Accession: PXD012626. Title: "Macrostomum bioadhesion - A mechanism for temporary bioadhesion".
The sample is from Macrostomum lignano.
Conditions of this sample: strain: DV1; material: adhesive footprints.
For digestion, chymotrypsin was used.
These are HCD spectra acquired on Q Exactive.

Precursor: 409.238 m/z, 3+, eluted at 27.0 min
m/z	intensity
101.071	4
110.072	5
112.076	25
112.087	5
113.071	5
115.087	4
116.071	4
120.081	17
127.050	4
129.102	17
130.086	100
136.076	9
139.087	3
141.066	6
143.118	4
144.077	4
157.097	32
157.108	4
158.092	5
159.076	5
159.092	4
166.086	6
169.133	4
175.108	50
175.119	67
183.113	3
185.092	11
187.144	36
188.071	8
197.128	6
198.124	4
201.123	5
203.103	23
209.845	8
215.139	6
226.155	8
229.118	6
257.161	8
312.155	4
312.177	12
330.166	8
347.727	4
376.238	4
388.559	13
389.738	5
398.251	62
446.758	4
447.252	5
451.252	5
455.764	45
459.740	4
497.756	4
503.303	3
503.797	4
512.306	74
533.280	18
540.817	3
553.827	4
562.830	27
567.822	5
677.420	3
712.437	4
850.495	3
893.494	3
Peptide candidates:
1. TTLDTIIRHR - 0.99
Modifications: none; Elemental formula: C52H92N18O16; Monoisotopic mass: 1224.6939 Da; Explained intensity: 59%; Bonds covered: 7 of 9; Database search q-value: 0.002; Neutral mass: 1224.692 Da; Peptide ends: one end was not made by the enzyme; Order taken from the database: I6-R8
Ion assignments: {"imm(H)": 110.072, "imm(R-NH3)": 112.087, "y1-H2O": 157.108, "y1-NH3": 158.092, "a2": 175.108, "y1": 175.119, "b2-H2O": 185.092, "TL-CO internal": 187.144, "TL-H2O internal": 197.128, "LD-CO internal": 201.123, "b2": 203.103, "TL internal": 215.139, "LD internal": 229.118, "TLD-H2O internal": 312.155, "y2": 312.177, "TLD internal": 330.166, "y5++": 347.727, "y6-NH3++": 389.738, "y6++": 398.251, "y7-H2O++": 446.758, "y7-NH3++": 447.252, "y3-NH3": 451.252, "y7++": 455.764, "y8-H2O++": 503.303, "y8-NH3++": 503.797, "y8++": 512.306, "y9-H2O++": 553.827, "y9++": 562.830, "y5-NH3": 677.420, "y7-NH3": 893.494}